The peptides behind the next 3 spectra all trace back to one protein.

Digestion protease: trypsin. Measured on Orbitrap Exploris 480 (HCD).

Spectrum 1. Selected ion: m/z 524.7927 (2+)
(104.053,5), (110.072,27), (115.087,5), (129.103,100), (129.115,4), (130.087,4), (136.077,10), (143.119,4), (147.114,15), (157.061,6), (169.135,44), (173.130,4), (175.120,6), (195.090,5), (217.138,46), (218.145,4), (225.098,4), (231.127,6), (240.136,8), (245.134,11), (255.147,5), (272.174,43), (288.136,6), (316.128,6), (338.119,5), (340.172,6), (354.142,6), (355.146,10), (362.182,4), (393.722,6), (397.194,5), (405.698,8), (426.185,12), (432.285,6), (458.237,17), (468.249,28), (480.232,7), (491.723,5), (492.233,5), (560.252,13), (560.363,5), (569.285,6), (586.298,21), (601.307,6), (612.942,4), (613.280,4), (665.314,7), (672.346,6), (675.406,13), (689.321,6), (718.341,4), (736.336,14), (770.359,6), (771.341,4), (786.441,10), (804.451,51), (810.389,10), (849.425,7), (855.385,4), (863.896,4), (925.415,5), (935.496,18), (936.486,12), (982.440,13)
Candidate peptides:
- LMEDKTLAK | 99%
Ions assigned:
104.053 → M immonium
129.103 → y1-H2O+
130.087 → y1-NH3+
147.114 → y1+
217.138 → a2+
245.134 → b2+
393.722 → y7-H2O++
432.285 → y4+
468.249 → y8++
675.406 → y6+
718.341 → b6+
786.441 → y7-H2O+
804.451 → y7+
935.496 → y8+

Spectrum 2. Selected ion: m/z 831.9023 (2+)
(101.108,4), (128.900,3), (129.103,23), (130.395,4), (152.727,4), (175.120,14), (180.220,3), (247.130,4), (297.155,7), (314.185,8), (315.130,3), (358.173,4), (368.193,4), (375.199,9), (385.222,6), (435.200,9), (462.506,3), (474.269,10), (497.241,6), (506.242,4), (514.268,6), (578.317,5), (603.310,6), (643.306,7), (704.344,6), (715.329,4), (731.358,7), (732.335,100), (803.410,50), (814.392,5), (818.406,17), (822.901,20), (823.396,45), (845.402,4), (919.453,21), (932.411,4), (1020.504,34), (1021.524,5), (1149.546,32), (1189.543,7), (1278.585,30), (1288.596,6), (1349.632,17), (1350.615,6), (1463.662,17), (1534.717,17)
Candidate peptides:
- KANAEETTSQEVAER | 99%
Ions assigned:
101.108 → a1+
175.120 → y1+
297.155 → b3-NH3+
314.185 → b3+
315.130 → internal NAE
358.173 → y3-NH3+
368.193 → b4-NH3+
375.199 → y3+
385.222 → b4+
474.269 → y4+
497.241 → b5-NH3+
514.268 → b5+
603.310 → y5+
643.306 → b6+
731.358 → y6+
732.335 → y13++
818.406 → y7+
822.901 → parent-H2O++
823.396 → parent-NH3++
845.402 → b8+
919.453 → y8+
1020.504 → y9+
1149.546 → y10+
1189.543 → b11+
1278.585 → y11+
1288.596 → b12+
1349.632 → y12+
1463.662 → y13+
1534.717 → y14+

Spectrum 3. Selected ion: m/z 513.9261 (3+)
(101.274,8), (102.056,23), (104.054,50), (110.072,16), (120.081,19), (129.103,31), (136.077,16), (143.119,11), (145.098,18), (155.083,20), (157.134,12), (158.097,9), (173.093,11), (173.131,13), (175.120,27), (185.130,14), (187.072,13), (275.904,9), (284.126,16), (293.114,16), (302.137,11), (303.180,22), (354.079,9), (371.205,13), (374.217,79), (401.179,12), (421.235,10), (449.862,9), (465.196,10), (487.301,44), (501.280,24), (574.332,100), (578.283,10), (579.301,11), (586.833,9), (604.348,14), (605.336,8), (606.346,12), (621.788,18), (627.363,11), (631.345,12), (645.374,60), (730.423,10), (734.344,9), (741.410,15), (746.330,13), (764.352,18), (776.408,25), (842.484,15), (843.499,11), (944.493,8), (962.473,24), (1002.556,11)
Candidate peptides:
- ATEYIGEMASLAQR | 99%
Ions assigned:
102.056 → E immonium
104.054 → M immonium
136.077 → Y immonium
145.098 → a2+
155.083 → b2-H2O+
157.134 → internal LA-CO
173.093 → b2+
175.120 → y1+
185.130 → internal LA
187.072 → internal GE
284.126 → b3-H2O+
293.114 → internal EY
302.137 → b3+
303.180 → y2+
374.217 → y3+
465.196 → b4+
487.301 → y4+
574.332 → y5+
578.283 → b5+
627.363 → y6-H2O+
645.374 → y6+
764.352 → b7+
776.408 → y7+
962.473 → y9+

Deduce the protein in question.
Cysteine--tRNA ligase (cysS, A0A4P6HKR2, Solidesulfovibrio carbinolicus).

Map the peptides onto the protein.
KANAEETTSQEVAER (76-90), ATEYIGEMASLAQR (113-126), LMEDKTLAK (381-389).

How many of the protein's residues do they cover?
38 out of 485 residues (8%).